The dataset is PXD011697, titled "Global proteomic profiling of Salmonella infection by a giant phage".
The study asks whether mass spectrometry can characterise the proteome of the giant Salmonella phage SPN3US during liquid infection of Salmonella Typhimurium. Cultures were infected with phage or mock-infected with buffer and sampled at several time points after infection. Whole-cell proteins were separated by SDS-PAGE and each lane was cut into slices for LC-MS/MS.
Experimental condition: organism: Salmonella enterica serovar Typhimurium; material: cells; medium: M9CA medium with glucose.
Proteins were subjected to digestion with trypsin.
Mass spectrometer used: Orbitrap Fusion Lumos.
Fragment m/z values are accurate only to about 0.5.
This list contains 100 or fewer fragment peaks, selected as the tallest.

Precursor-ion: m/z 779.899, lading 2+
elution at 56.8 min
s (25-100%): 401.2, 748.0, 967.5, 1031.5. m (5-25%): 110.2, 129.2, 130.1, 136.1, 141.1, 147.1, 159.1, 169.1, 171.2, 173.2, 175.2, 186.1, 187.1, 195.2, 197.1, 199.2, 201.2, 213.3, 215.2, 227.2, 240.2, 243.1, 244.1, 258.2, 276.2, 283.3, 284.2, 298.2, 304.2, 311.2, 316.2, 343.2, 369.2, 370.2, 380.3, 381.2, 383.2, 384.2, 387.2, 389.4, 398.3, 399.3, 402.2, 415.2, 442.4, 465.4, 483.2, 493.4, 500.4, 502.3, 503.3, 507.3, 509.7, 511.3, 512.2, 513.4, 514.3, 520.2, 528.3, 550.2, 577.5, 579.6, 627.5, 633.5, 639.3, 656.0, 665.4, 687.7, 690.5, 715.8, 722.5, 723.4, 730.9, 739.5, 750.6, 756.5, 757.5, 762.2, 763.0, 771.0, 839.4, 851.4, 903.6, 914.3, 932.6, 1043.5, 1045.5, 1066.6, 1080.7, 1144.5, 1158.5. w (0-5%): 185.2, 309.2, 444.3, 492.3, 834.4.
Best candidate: DNK[+57.0215]LQM[+15.9949]ELLPER - 75%
Neutral mass: 1557.783 Da
Annotation: y1+ 175.2 | y2+ 304.2 | y3-H2O+ 383.2 | y3-NH3+ 384.2 | a3+ 387.2 | b3-NH3+ 398.3 | y3+ 401.2 | y3+ 13C 402.2 | b3+ 415.2 | a4+ 500.4 | b4-NH3+ 511.3 | y4+ 514.3 | b4+ 528.3 | y5+ 627.5 | b5-NH3+ 639.3 | y10++ 665.4 | y11++ 722.5 | y6+ 756.5 | y6+ 13C 757.5 | prec-H2O++ 771.0 | y7+ 903.6 | b7-H2O+ 914.3 | y8+ 1031.5 | b8+ 1045.5 | y9+ 1144.5 | b9+ 1158.5